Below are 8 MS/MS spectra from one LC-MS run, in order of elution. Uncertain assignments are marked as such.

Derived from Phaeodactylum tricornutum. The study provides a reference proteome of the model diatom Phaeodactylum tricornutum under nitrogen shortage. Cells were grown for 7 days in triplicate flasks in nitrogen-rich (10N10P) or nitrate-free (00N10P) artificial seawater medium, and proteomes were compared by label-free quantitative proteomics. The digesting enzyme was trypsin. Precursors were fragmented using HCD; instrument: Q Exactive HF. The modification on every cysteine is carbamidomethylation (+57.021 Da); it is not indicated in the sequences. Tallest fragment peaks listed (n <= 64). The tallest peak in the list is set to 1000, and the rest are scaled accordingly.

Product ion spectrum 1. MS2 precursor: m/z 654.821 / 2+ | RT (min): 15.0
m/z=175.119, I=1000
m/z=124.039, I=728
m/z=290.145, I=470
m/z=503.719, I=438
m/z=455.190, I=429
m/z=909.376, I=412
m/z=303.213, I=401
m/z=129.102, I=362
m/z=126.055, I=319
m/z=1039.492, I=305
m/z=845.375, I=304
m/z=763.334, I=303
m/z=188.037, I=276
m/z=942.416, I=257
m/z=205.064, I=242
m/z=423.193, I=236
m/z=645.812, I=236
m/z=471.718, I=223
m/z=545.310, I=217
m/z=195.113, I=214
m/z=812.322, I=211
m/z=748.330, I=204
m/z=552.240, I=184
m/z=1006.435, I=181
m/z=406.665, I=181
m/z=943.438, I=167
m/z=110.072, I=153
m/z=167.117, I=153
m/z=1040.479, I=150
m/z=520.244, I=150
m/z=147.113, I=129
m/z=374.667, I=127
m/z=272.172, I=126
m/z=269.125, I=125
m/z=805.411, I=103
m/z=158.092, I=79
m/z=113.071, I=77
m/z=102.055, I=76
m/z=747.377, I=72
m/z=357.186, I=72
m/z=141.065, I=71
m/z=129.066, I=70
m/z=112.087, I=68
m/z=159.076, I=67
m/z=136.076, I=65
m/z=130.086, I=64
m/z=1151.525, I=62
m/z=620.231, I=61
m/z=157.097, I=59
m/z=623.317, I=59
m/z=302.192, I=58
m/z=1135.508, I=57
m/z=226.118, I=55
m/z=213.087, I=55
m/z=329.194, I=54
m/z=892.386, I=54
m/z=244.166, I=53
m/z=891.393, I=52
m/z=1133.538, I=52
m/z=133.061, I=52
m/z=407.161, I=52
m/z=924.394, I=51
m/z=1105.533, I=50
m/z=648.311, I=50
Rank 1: RAEYQDQLER isolated at M+1 99%
Molecular formula: C54H86N18O20
Monoisotopic mass: 1306.6266 Da
Matched intensity: 22%
Ion assignments:
- 102.055: Imm-E
- 112.087: Imm-R-NH3
- 136.076: Imm-Y
- 158.092: y(1)-NH3
- 175.119: y(1)
- 329.194: a(3)
- 357.186: b(3)
- 520.244: b(4)
- 545.310: y(4)
- 645.812: prec-NH3++
- 648.311: b(5)
- 763.334: b(6)
- 891.393: b(7)
- 1133.538: b(9)
- 1151.525: y(9)

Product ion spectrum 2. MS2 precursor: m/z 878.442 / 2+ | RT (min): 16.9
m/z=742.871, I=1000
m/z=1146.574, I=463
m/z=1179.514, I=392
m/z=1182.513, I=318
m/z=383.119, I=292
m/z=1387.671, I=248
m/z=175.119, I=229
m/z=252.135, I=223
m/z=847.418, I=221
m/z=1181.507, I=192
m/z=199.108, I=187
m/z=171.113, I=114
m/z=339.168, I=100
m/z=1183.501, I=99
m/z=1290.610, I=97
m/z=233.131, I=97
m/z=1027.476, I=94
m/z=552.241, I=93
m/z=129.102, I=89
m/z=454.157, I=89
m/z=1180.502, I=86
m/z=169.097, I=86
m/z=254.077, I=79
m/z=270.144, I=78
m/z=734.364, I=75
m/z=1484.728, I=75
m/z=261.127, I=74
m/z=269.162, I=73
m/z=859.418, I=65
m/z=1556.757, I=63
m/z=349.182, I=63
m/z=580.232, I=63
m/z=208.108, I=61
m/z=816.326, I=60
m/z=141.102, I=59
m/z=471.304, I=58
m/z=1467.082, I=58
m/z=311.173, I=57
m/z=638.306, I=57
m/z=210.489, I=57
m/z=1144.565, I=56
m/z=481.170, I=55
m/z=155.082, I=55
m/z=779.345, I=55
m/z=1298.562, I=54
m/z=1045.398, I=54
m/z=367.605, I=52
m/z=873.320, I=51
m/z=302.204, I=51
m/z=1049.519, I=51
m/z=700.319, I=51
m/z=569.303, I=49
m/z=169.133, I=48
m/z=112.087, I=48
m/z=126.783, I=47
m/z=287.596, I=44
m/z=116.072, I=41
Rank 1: TPAPPGSPTTPASSSTAAR isolated at M+2 90%
Molecular formula: C73H120N22O28
Monoisotopic mass: 1752.8642 Da
Matched intensity: 50%
Ion assignments:
- 112.087: Imm-R-NH3
- 141.102: int(PA-CO)
- 155.082: int(PG)
- 169.097: int(PA)
- 171.113: a(2)
- 175.119: y(1)
- 199.108: b(2)
- 252.135: b(3)-H2O
- 270.144: b(3)
- 349.182: b(4)-H2O
- 734.364: y(16)-NH3++
- 742.871: y(16)++
- 847.418: y(9)
- 1049.519: y(11)
- 1144.565: b(13)-H2O
- 1146.574: y(12)
- 1290.610: y(14)
- 1387.671: y(15)
- 1484.728: y(16)

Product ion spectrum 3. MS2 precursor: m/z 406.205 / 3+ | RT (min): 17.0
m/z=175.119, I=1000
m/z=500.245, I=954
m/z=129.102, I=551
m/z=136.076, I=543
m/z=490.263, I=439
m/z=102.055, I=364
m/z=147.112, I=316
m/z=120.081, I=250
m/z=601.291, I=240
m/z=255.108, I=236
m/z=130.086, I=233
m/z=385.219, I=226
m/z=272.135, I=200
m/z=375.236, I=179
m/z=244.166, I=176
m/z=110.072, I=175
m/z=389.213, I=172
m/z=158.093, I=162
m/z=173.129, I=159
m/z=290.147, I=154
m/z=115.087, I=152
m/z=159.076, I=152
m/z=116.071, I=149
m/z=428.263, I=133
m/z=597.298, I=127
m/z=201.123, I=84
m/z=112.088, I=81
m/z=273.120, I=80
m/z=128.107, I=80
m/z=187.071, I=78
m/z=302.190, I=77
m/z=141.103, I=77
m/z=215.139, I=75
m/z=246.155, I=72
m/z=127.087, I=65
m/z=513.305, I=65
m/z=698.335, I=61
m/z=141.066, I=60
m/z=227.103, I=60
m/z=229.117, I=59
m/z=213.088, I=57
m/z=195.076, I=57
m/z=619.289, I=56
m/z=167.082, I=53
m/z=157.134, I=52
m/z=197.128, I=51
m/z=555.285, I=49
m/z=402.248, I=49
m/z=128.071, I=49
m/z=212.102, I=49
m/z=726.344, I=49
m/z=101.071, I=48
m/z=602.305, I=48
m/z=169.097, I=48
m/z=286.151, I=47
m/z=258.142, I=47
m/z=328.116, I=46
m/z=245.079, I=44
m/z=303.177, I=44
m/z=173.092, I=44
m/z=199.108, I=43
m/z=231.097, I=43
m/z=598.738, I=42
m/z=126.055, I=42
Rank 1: DRLDPETVDR isolated at M+1 99%
Molecular formula: C49H82N16O20
Monoisotopic mass: 1214.5891 Da
Matched intensity: 52%
Ion assignments:
- 102.055: Imm-E
- 112.088: Imm-R-NH3
- 158.093: y(1)-NH3
- 173.129: int(TV-CO)
- 175.119: y(1)
- 199.108: int(PE-CO)
- 201.123: int(TV)
- 213.088: int(DP)
- 227.103: int(PE)
- 229.117: int(LD)
- 231.097: int(ET)
- 255.108: b(2)-NH3
- 272.135: b(2)
- 273.120: y(2)-NH3
- 290.147: y(2)
- 385.219: b(3)
- 389.213: y(3)
- 490.263: y(4)
- 500.245: b(4)
- 597.298: b(5)
- 601.291: y(5)-H2O
- 726.344: b(6)

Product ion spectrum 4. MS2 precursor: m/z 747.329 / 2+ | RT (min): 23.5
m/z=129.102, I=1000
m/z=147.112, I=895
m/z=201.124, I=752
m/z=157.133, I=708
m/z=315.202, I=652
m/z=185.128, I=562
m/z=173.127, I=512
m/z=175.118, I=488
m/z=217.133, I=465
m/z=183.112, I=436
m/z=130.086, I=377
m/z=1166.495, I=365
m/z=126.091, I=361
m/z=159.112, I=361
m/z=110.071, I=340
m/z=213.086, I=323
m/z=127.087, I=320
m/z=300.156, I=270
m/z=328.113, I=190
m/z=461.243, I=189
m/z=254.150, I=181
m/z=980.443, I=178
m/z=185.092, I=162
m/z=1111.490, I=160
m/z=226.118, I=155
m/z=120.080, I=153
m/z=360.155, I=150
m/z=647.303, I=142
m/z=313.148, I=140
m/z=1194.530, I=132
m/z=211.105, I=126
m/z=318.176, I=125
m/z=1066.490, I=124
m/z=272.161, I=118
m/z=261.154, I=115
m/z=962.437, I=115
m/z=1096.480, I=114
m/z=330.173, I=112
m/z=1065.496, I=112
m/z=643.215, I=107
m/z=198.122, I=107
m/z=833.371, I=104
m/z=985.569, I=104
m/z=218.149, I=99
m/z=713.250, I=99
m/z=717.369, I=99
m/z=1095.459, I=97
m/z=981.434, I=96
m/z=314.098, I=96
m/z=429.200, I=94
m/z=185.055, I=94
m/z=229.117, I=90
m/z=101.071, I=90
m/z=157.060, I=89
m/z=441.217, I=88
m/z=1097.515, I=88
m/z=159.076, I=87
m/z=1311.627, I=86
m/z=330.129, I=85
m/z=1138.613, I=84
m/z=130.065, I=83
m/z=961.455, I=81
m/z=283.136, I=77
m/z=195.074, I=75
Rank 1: LADPDLTDDEM[+15.9949]NK isolated at M+1 55%
Ion assignments:
- 129.102: y(1)-H2O
- 130.086: y(1)-NH3
- 147.112: y(1)
- 157.133: a(2)
- 185.128: b(2)
- 261.154: y(2)
- 272.161: a(3)
- 300.156: b(3)
- 328.113: int(DPD)

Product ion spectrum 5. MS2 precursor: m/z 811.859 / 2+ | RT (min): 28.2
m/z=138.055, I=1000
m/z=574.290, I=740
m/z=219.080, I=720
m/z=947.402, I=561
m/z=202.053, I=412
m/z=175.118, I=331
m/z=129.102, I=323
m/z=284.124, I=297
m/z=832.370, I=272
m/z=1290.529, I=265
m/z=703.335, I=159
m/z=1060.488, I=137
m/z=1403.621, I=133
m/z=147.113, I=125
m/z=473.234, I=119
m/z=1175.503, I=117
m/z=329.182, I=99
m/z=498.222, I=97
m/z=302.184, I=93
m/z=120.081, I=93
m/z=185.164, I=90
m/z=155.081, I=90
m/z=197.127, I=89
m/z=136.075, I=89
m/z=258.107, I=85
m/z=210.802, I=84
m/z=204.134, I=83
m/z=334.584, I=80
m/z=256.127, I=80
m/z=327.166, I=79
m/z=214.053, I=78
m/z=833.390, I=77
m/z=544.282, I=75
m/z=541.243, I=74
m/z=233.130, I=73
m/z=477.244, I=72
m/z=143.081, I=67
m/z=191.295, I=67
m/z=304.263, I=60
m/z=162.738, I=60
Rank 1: AM[+15.9949]LDDIDEEPSASGR isolated at M+1 99%
Molecular formula: C64H104N18O29S
Monoisotopic mass: 1620.6937 Da
Matched intensity: 48%
Ion assignments:
- 155.081: b(2)-CH4SO
- 175.118: y(1)
- 219.080: b(2)
- 256.127: int(PSA)
- 477.244: y(5)
- 574.290: y(6)
- 703.335: y(7)
- 832.370: y(8)
- 947.402: y(9)
- 1060.488: y(10)
- 1175.503: y(11)
- 1290.529: y(12)
- 1403.621: y(13)

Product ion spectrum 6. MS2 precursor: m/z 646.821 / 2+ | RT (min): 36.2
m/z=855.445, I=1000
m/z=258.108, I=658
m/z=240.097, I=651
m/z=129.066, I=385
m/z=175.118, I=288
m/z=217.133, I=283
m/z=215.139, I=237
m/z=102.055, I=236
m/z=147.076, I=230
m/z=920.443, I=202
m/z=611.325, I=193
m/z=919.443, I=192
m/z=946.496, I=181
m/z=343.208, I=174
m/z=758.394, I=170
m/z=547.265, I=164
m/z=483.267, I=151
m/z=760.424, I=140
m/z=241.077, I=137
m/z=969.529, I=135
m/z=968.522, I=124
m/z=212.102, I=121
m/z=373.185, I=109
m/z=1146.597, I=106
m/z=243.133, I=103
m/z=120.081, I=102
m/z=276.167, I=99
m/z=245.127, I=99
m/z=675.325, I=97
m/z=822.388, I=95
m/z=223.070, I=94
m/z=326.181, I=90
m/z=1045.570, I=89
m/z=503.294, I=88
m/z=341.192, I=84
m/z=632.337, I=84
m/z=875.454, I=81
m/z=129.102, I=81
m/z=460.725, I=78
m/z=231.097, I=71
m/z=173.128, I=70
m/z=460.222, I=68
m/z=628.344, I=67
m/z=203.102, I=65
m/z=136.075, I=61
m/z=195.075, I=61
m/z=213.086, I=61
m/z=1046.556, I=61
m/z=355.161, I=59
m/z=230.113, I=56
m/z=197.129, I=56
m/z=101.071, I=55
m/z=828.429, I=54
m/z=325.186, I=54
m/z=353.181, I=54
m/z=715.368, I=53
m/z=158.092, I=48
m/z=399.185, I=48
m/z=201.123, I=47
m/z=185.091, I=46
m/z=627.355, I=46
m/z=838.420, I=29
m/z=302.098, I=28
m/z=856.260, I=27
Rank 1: EQLPFQGM[+15.9949]PAR isolated at M+3 99%
Molecular formula: C56H88N16O17S
Monoisotopic mass: 1288.6234 Da
Matched intensity: 58%
Ion assignments:
- 101.071: Imm-Q
- 102.055: a(1)
- 120.081: Imm-F
- 158.092: y(1)-NH3
- 175.118: y(1)
- 230.113: a(2)
- 240.097: b(2)-H2O
- 258.108: b(2)
- 326.181: y(3)-NH3
- 343.208: y(3)
- 353.181: b(3)-H2O
- 373.185: int(PFQ)
- 460.222: y(8)++
- 460.725: y(8)++ iso1
- 483.267: y(5)-CH4SO
- 547.265: y(5)
- 611.325: y(6)-CH4SO
- 675.325: y(6)
- 758.394: y(7)-CH4SO
- 822.388: y(7)
- 855.445: y(8)-CH4SO
- 919.443: y(8)
- 920.443: y(8) iso1
- 968.522: y(9)-CH4SO
- 969.529: y(9)-CH4SO iso1

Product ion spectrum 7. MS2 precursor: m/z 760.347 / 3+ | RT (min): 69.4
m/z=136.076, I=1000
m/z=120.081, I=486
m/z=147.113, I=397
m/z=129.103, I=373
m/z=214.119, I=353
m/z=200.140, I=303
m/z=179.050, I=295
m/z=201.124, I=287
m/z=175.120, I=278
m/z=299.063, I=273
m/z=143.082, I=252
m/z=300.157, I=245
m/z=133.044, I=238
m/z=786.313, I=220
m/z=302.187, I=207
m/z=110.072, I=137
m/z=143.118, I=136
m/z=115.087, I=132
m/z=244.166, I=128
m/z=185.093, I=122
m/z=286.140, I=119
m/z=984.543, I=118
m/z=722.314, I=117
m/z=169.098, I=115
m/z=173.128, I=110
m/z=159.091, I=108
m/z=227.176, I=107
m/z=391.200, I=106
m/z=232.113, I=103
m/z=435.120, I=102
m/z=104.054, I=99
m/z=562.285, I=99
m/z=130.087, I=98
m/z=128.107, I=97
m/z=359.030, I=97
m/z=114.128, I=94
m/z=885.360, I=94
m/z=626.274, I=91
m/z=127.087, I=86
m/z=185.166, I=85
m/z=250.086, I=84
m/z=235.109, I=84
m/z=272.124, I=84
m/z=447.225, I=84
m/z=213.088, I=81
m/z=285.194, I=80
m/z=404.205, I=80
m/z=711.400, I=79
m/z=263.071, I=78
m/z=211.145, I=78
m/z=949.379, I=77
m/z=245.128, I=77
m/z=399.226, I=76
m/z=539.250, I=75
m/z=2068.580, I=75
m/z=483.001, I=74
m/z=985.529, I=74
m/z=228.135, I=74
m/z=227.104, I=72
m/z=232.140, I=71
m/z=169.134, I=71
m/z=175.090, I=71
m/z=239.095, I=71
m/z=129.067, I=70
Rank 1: AAAVGDILVMDGSGAYCSGM[+15.9949]STK isolated at M+2 90%
Molecular formula: C93H153N25O35S3
Monoisotopic mass: 2276.0123 Da
Matched intensity: 41%
Ion assignments:
- 104.054: Imm-M
- 115.087: a(2)
- 129.103: y(1)-H2O
- 130.087: y(1)-NH3
- 133.044: Imm-C(cam)
- 136.076: Imm-Y
- 143.082: b(2)
- 147.113: y(1)
- 214.119: b(3)
- 228.135: int(AVG)
- 272.124: int(VGD)
- 286.140: int(GDI)
- 399.226: int(GDIL)
- 539.250: y(5)
- 562.285: y(6)-CH4SO
- 711.400: b(8)
- 722.314: y(7)-CH4SO
- 786.313: y(7)
- 949.379: y(8)

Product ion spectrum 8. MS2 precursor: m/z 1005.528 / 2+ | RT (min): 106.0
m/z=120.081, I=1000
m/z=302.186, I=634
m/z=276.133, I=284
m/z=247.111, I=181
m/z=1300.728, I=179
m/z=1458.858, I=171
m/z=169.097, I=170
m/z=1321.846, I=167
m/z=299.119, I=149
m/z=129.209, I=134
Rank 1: AGFVM[+15.9949]GEGAGVVVLESLASAK isolated at M+2 60%
Ion assignments:
- 120.081: Imm-F
- 247.111: int(VM[+15.9949])
- 276.133: b(3)
- 1300.728: y(14)